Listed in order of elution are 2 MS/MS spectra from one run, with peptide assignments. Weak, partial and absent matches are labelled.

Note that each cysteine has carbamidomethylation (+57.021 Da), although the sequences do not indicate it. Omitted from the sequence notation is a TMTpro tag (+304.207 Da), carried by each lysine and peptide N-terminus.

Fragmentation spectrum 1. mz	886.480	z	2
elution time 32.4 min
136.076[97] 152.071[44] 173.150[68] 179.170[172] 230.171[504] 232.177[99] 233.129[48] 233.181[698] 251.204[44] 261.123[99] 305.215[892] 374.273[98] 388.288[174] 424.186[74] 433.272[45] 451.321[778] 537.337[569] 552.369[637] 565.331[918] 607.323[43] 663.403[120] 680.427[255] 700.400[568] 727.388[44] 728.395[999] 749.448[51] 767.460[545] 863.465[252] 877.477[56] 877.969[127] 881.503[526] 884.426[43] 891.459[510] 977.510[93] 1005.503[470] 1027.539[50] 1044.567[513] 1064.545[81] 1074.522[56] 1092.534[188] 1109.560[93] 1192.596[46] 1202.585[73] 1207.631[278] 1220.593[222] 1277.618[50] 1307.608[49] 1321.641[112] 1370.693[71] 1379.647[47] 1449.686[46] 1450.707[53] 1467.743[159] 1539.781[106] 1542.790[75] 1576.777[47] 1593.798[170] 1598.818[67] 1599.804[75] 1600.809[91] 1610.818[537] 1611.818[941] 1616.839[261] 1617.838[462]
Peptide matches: none found
Neutral mass: 1770.945 Da

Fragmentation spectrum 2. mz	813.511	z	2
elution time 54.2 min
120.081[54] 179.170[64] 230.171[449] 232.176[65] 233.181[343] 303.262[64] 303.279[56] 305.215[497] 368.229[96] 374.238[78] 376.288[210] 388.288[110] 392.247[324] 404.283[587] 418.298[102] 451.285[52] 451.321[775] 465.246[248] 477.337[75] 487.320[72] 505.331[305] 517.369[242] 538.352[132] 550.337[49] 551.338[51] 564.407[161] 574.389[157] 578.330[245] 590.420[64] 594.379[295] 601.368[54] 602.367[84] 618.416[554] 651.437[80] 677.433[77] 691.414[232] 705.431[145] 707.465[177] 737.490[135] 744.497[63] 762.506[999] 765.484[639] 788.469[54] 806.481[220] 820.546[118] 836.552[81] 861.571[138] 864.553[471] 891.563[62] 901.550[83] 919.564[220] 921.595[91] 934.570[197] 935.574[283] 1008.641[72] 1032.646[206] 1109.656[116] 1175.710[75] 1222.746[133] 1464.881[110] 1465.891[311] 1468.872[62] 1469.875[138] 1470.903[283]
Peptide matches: not identified
Neutral mass: 1625.007 Da

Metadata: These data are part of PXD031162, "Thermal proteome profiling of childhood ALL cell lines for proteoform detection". Material from Homo sapiens was analysed. Thermal proteome profiling of 20 childhood B cell precursor acute lymphoblastic leukemia cell lines was used to detect functional proteoform groups from peptide melting curves and to link proteoform thermal stability to drug sensitivity. Each TMTpro 16-plex set combines eight heating temperatures (41–63 °C) of two cell lines and was deeply fractionated by HiRIEF before LC-MS/MS. Sample details: material: cells; health: childhood B cell precursor acute lymphoblastic leukemia; extract: soluble protein after heat treatment; fraction: 56. Protease used: trypsin. Spectra were acquired by HCD fragmentation; the instrument was Q Exactive HF.